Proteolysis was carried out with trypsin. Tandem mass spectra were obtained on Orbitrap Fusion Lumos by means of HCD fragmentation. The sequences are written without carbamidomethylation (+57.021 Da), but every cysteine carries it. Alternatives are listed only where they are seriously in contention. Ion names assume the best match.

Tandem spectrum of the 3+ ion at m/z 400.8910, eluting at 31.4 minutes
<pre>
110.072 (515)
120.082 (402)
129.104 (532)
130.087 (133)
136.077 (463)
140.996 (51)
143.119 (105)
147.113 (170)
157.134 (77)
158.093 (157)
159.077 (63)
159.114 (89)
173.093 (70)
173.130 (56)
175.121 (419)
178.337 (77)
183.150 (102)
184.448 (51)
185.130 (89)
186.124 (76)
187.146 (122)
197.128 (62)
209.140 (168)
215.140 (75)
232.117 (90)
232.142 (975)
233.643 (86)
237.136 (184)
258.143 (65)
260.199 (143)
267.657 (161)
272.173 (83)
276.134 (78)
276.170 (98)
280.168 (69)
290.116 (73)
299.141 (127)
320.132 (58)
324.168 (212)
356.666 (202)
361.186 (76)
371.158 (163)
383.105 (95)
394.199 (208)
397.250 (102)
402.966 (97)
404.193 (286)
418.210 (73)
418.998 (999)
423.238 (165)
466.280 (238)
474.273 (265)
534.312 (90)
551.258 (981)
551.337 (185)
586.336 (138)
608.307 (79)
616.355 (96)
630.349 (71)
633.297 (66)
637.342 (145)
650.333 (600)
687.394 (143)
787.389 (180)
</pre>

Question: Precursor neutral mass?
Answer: Evaluating 3 × (m/z − 1.00728) gives 1199.651 Da.

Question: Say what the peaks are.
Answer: immonium H = 110.072, immonium F = 120.082, y_1-NH3 = 158.093, y_1 = 175.121, int VH-CO = 209.140, y_2 = 232.142, int VH = 237.136, b_5-NH3++ = 267.657, y_5++ = 276.134, b_5++ = 276.170, int SVH = 324.168, y_7++ = 394.199, b_4-NH3 = 397.250, y_4 = 404.193, int VSVH = 423.238, b_5-NH3 = 534.312, y_5 = 551.258, b_5 = 551.337, y_6-NH3 = 633.297, y_6 = 650.333, y_7 = 787.389

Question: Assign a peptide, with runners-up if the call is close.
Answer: KVSVHVFGDGR
Certainty: 99%